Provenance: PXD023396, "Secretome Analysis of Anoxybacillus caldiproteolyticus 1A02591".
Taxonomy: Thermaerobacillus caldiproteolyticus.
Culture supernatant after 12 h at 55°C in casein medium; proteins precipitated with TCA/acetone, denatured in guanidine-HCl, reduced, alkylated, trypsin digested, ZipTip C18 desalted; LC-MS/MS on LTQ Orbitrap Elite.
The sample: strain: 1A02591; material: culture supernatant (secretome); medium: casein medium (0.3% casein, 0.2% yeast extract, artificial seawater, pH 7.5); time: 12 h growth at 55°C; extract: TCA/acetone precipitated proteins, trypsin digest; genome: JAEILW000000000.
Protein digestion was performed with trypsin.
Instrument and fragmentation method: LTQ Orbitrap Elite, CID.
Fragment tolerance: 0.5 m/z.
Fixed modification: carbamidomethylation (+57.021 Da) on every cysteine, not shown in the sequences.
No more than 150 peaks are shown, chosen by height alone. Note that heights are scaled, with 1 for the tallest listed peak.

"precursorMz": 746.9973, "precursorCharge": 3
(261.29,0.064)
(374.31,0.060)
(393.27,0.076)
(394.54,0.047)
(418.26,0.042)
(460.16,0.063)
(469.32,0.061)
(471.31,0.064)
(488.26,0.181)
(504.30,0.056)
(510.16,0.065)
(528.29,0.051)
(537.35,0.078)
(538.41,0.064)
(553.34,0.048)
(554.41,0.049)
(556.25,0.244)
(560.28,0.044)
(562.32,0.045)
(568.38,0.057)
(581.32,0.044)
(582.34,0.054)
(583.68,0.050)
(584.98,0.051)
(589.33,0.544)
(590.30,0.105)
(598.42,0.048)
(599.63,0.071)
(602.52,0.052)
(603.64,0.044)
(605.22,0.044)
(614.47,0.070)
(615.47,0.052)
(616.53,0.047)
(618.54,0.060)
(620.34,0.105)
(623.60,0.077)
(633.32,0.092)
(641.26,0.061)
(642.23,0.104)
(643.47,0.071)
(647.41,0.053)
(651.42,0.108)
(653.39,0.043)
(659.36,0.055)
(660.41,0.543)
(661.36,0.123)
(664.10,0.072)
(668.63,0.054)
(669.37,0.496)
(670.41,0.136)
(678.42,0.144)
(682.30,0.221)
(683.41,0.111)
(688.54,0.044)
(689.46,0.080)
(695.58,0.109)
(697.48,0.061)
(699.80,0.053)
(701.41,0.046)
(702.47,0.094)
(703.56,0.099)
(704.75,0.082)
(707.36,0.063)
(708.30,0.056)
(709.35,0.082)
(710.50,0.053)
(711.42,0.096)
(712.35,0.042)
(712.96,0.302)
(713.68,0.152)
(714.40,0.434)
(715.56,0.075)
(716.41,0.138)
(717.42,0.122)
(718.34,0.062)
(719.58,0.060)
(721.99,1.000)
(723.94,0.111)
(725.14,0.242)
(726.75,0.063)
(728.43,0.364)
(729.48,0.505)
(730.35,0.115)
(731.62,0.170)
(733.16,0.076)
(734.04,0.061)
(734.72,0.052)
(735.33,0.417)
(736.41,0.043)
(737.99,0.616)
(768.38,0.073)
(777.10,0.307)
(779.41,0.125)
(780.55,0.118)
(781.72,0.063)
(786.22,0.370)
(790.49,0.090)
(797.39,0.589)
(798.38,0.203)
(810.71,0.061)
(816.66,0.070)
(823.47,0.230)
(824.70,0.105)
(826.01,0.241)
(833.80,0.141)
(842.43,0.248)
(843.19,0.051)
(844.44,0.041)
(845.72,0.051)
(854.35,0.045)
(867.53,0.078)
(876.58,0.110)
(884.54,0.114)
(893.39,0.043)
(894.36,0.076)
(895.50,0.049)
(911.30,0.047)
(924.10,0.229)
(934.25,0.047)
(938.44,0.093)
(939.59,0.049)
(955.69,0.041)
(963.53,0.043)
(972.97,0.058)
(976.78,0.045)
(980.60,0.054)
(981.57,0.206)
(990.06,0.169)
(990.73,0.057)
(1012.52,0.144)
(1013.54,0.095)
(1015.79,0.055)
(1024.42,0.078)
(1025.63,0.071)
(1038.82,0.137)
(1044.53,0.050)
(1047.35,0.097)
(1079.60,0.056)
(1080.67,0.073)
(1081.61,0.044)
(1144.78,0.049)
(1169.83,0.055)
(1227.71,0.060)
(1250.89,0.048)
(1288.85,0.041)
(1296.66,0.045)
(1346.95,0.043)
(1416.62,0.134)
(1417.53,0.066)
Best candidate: GGYDYLQSQSDSDYATNLNK
Match probability: 0.99
Lower-ranked matches: none in contention
Formula: C95H139N25O38
Monoisotopic mass: 2237.9713 Da
Precursor error: -0.5 ppm
Protein match: Basic membrane protein A (HNR31_003371, A0A7V9Z9M9)
Location: 74-93
Peak annotations: 374.31: y3, 393.27: b4, 471.31: y4-NH3, 488.26: y4, 556.25: b5, 589.33: y5, 590.30: y5 iso1, 651.42: b12++, 660.41: y6, 661.36: y6 iso1, 669.37: b6, 670.41: b6 iso1, 678.42: y12++, 712.96: y13-H2O++, 721.99: y13++, 777.10: y14-H2O++, 779.41: b7-H2O, 786.22: y14++, 790.49: b14++, 797.39: b7, 798.38: b7 iso1, 823.47: y7, 826.01: b15++, 842.43: y15++, 876.58: b16++, 884.54: b8, 924.10: y16++, 938.44: y8, 939.59: y8 iso1, 981.57: y17++, 990.06: b18++, 1012.52: b9, 1013.54: b9 iso1, 1416.62: b13, 1417.53: b13 iso1